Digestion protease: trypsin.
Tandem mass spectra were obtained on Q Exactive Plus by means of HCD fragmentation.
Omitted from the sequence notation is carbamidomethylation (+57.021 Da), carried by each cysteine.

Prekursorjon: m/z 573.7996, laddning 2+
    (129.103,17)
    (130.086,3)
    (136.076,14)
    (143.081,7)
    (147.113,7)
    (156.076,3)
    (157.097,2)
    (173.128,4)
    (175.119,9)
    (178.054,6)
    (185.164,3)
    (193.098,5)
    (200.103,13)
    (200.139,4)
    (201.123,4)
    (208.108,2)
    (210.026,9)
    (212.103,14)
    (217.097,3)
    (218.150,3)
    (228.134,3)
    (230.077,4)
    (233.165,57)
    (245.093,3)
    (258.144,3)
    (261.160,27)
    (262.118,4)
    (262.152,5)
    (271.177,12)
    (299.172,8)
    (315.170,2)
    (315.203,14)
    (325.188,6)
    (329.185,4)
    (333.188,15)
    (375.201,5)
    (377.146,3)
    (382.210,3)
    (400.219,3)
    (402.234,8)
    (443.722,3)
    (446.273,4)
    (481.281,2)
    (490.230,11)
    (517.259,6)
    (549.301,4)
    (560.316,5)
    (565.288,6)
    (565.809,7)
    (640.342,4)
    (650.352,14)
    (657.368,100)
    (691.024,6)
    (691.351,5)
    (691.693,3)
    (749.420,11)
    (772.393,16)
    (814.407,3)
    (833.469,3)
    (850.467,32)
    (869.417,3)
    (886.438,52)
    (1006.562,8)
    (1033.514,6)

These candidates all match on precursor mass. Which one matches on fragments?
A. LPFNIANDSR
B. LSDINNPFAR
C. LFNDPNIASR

Final answer: C, LFNDPNIASR.

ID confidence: very high, 99%
Fragment annotation: 175.12 (y1+), 200.14 (internal NI-CO), 212.10 (internal PN), 228.13 (internal NI), 230.08 (internal ND), 233.17 (a2+), 261.16 (b2+), 262.12 (internal FN), 262.15 (y2+), 299.17 (internal NIA), 325.19 (internal PNI), 329.19 (y6++), 333.19 (y3+), 375.20 (b3+), 377.15 (internal FND), 443.72 (y8++), 446.27 (y4+), 490.23 (b4+), 517.26 (y9++), 560.32 (y5+), 565.29 (precursor-NH3++), 640.34 (y6-NH3+), 657.37 (y6+), 772.39 (y7+), 814.41 (b7+), 869.42 (y8-NH3+), 886.44 (y8+), 1033.51 (y9+)